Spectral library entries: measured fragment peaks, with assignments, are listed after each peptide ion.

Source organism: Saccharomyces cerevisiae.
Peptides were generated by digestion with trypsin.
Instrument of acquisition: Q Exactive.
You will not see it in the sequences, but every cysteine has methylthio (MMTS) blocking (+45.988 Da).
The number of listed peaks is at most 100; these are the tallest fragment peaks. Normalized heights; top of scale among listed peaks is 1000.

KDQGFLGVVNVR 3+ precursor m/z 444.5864
{102.0549, 14}
{110.0713, 175}
{120.0807, 292} (imm(F))
{126.0547, 71}
{127.0497, 65}
{129.1020, 267}
{130.0860, 59}
{136.0753, 62}
{147.1120, 67}
{149.0446, 79}
{155.0448, 42}
{157.0963, 33}
{158.0920, 42} (y1-NH3)
{167.0551, 154}
{169.1333, 57}
{171.1122, 75}
{171.1484, 22}
{172.0708, 27}
{173.1281, 70}
{175.1185, 295} (y1)
{178.0525, 35}
{181.0964, 45}
{185.1638, 26}
{186.1227, 28}
{197.1282, 56}
{199.1068, 41}
{199.1795, 38}
{201.1227, 44}
{214.1183, 51}
{216.1339, 53} (a2)
{221.1021, 27}
{223.0625, 25}
{225.0426, 41}
{226.1182, 24} (b2-H2O)
{227.1747, 35}
{244.1277, 32} (b2)
{249.0966, 36}
{254.1480, 13}
{257.1605, 27} (y2-NH3)
{267.1091, 26}
{268.1297, 50}
{271.1756, 62}
{274.1873, 45} (y2)
{279.6833, 47}
{288.2020, 186}
{301.1129, 34} (internal DQG)
{301.1484, 13}
{302.6625, 28}
{306.6488, 24}
{329.1910, 52}
{341.0164, 100}
{342.9966, 25}
{359.0273, 1000}
{360.1541, 34}
{360.1977, 29}
{362.2381, 67}
{371.1177, 29}
{371.2019, 36} (y3-NH3)
{379.6306, 14}
{388.2292, 175} (y3)
{391.1955, 25}
{393.6454, 36}
{396.1647, 78}
{401.2858, 461}
{402.1593, 30}
{412.1818, 13} (b4-NH3)
{414.1758, 25}
{420.1816, 23}
{429.0876, 76}
{429.2109, 56} (b4)
{461.3054, 34}
{462.2652, 44}
{470.2717, 14} (y4-NH3)
{487.2974, 396} (y4)
{493.2529, 20}
{500.3530, 122}
{548.2819, 13} (a5)
{558.2657, 31} (b5-H2O)
{558.3558, 45}
{559.2511, 43} (b5-NH3)
{575.3510, 23}
{576.2755, 185} (b5)
{586.3656, 69} (y5)
{598.3651, 13}
{604.3185, 130}
{640.2830, 33}
{643.3856, 340} (y6)
{647.4200, 66}
{667.2089, 25}
{688.4299, 36}
{691.3514, 142}
{728.3698, 28} (b7-H2O)
{746.3788, 94} (b7)
{755.3115, 72}
{756.4702, 38} (y7)
{773.3233, 22}
{786.2640, 25}
{792.3981, 106}
{845.4439, 31} (b8)
{848.4294, 35}
Chance of being right: 0.99

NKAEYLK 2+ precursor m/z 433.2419
{69.0701, 34}
{70.0287, 21}
{70.0654, 173}
{72.0809, 100}
{74.0603, 79}
{84.0761, 25}
{84.0808, 494} (imm(K-NH3))
{86.0964, 982} (imm(L/I))
{87.0551, 72} (a1)
{88.0393, 160}
{98.9840, 165}
{101.0708, 25}
{104.0527, 29}
{110.0707, 23}
{112.0867, 26}
{115.0860, 41}
{128.0811, 26}
{129.1015, 1000} (y1-H2O)
{130.0854, 277} (y1-NH3)
{136.0750, 149} (imm(Y))
{147.1018, 28}
{147.1120, 417} (y1)
{169.1322, 321}
{173.0912, 40}
{173.1271, 102}
{175.1183, 26}
{184.1064, 120}
{198.1217, 44}
{199.0711, 21}
{200.1373, 22}
{201.0876, 22}
{208.9521, 31}
{209.0904, 231}
{210.1212, 33}
{217.1353, 273}
{226.1159, 164} (b2-NH3)
{243.1434, 77} (b2)
{260.1949, 94} (y2)
{297.1533, 77} (b3-NH3)
{314.1788, 23} (b3)
{332.1919, 41}
{364.1472, 111} (internal AEY)
{367.2043, 68}
{375.7188, 173}
{381.2097, 128}
{397.2300, 25}
{403.2263, 29}
{407.2060, 43}
{411.2388, 260}
{416.2191, 32}
{423.2575, 93} (y3)
{424.2218, 59}
{424.7266, 131} (precursor-NH3++)
{502.2251, 29}
{504.2721, 35}
{505.2757, 77}
{534.2939, 25} (y4-H2O)
{538.2934, 71}
{552.2998, 87} (y4)
{606.2823, 24} (b5)
{619.3004, 104}
{620.3049, 223}
{623.3358, 332} (y5)
{653.3774, 30}
{667.3326, 90}
{702.3394, 27} (b6-NH3)
{719.3729, 27} (b6)
{750.3355, 30}
{751.3362, 131}
Chance of being right: 0.99

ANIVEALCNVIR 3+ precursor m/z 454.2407
{110.0715, 95}
{120.0806, 316}
{122.0092, 335}
{123.0413, 99}
{123.0804, 94}
{129.1019, 68}
{167.0192, 366}
{169.0603, 117} (b2-NH3)
{175.1182, 448} (y1)
{185.1652, 149} (internal IV-CO)
{186.0873, 408} (b2)
{187.1441, 61}
{198.9915, 473}
{200.1376, 87}
{201.1233, 66} (internal VE-CO)
{213.1600, 102} (internal IV)
{229.1173, 112} (internal VE)
{254.1494, 101}
{264.0475, 95} (internal CN)
{271.1756, 99} (a3)
{288.2014, 466} (y2)
{299.1701, 240} (b3)
{300.1513, 226} (internal VEA)
{387.2718, 352} (y3)
{418.9942, 76}
{484.2866, 121} (y4-NH3)
{501.3103, 541} (y4)
{512.2719, 68}
{553.2985, 80}
{581.2917, 70} (b6-NH3)
{598.3126, 76} (b6)
{633.2802, 114} (y5-NH3)
{650.3087, 1000} (y5)
{763.3837, 233} (y6)
{834.4282, 183} (y7)
{963.4774, 68} (y8)
Chance of being right: 0.99